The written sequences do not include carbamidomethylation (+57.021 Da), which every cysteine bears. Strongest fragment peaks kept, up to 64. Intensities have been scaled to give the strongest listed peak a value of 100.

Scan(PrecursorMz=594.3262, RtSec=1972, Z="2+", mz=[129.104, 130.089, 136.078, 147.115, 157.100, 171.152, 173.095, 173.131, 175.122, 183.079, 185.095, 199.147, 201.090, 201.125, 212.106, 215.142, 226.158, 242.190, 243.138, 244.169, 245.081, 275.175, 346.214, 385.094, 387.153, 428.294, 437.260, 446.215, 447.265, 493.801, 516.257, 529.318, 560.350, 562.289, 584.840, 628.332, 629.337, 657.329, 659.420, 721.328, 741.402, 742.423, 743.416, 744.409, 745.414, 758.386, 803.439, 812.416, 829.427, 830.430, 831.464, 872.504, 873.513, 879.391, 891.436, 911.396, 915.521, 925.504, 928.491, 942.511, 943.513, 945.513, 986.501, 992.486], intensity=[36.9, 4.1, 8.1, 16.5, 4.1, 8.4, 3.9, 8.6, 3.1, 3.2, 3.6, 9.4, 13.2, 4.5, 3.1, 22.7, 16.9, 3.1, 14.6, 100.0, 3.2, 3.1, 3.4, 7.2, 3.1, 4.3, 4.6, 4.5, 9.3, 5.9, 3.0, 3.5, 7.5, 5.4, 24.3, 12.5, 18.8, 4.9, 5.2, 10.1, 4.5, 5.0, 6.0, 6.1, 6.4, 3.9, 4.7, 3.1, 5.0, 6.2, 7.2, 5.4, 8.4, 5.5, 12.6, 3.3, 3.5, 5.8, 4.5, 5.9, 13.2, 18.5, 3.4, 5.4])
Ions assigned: y1-H2O = 129.104; y1-NH3 = 130.089; y1 = 147.115; a2 = 215.142; b2 = 243.138; y2 = 275.175; y3 = 346.214; y4 = 447.265; y5 = 560.350; y6 = 659.420; y8 = 831.464; y9-NH3 = 928.491; y9 = 945.513
Possible identities:
* LENGDVITAQK 99%
Calculated monoisotopic mass: 1186.6194 Da | Precursor mass error: +15.5 ppm | Share of listed intensity explained: 26% | Protein's organism: Brochothrix thermosphacta | Neutral mass: 1186.638 Da

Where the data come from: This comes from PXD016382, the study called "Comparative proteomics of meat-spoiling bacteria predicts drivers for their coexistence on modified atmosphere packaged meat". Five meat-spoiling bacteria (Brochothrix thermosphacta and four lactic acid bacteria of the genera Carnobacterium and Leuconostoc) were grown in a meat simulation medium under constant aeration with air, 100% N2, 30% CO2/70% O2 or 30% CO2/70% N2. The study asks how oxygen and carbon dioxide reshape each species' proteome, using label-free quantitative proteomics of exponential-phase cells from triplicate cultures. Protease: trypsin. For these measurements the instrument was Q Exactive HF-X and fragmentation was done by HCD.